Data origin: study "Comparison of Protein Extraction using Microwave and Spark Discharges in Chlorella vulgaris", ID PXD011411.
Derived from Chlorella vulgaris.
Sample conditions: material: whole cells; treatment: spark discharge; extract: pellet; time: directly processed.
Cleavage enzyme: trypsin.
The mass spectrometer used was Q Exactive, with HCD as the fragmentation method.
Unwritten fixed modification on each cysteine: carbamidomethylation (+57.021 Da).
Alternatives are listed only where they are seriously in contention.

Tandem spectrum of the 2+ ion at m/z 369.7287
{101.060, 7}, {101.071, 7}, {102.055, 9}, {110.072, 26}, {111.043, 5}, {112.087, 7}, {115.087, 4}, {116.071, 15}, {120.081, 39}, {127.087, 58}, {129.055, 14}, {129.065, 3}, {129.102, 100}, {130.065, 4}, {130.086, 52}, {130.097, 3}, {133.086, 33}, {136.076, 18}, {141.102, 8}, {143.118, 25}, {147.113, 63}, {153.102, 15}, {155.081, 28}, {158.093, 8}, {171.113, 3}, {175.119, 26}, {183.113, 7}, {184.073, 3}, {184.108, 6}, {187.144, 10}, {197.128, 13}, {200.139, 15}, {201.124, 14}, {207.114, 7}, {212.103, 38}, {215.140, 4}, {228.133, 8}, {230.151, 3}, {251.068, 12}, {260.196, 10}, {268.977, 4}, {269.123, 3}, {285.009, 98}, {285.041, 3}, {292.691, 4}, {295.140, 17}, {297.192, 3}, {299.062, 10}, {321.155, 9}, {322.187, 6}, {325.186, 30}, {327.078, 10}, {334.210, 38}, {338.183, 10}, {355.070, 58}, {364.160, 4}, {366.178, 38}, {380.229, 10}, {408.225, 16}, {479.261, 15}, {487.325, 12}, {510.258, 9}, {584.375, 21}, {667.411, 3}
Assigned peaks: -
Putative IDs: unassigned